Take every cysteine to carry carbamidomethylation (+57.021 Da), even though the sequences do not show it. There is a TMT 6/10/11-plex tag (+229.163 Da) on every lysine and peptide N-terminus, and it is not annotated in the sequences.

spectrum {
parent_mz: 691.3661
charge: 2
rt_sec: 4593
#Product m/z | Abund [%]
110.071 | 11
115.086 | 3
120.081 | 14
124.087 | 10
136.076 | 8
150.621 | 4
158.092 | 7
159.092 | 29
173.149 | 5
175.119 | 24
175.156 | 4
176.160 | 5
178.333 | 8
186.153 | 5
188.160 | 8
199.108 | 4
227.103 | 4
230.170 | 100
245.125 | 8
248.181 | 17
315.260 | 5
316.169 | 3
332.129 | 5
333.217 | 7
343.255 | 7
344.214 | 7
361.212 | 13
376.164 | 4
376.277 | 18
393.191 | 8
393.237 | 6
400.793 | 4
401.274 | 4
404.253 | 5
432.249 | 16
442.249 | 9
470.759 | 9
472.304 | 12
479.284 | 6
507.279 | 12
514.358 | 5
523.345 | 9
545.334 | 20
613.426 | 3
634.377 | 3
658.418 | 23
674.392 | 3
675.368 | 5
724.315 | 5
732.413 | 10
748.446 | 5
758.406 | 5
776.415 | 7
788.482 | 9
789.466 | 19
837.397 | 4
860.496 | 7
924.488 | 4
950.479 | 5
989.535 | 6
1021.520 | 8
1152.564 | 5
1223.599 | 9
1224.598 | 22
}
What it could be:
1. MALLMAEMSR (almost certain, 99%)
PTMs: only the fixed ones
Molecular formula: C55[13C]4H105N14[15N]O16S3
Theoretical neutral mass: 1380.7130 Da
Matched intensity: 46%
Observed mass: 1380.718 Da
Stretches of unproven order: M8-S9
Fragment ions: cleaved tag (230.170) | y1 (175.119) | b4 (658.418) | b3 (545.334) | b5 (789.466) | b2 (432.249) | b1 (361.212) | y9 (1021.520) | y3 (393.191) | y2-17 (245.125) | y1-17 (158.092) | b6 (860.496) | a1 (333.217) | b7 (989.535) | int MAE (332.129) | y6 (724.315) | y8 (950.479) | a2 (404.253) | y7 (837.397) | y3-17 (376.164) | int LMA (316.169)

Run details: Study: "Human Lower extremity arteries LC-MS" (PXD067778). Organism(s): Homo sapiens. The protein sample was treated with trypsin for digestion. Spectra from TripleTOF 5600, fragmentation method HCD.